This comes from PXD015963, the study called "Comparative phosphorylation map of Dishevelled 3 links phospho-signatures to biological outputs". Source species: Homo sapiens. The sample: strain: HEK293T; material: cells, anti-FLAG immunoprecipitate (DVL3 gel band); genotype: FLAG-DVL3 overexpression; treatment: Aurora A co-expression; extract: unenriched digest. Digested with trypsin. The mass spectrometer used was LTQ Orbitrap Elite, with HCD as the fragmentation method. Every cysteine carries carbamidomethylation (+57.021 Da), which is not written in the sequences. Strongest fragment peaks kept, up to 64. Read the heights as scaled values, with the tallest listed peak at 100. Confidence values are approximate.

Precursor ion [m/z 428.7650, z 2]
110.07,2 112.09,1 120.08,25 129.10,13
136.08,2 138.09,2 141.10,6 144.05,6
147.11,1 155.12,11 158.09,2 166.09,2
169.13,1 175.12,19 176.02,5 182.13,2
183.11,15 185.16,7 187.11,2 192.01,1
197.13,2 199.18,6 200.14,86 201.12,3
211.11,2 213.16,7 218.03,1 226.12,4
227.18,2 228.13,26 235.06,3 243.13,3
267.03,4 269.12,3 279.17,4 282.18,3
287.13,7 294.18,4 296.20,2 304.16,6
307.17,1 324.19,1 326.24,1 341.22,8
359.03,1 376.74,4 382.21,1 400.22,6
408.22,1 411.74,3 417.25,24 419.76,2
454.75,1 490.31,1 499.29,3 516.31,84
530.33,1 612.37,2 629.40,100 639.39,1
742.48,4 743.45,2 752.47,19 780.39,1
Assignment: NLIVIER, 0.99
Calculated mass: 855.5178 Da | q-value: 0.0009 | Organism: Homo sapiens | Peptide ends: one end was not made by the enzyme
Explained peaks:
- 629.40: y_5
- 200.14: a_2
- 516.31: y_4
- 228.13: b_2
- 417.25: y_3
- 175.12: y_1
- 341.22: b_3
- 287.13: y_2-NH3
- 185.16: int IV-CO
- 213.16: int IV
- 304.16: y_2
- 400.22: y_3-NH3
- 199.18: int LI-CO
- 742.48: y_6
- 499.29: y_4-NH3
- 211.11: b_2-NH3
- 612.37: y_5-NH3
- 419.76: prec-H2O^2
- 158.09: y_1-NH3
- 227.18: int LI
- 112.09: immonium R-NH3
- 324.19: b_3-NH3
- 326.24: int LIV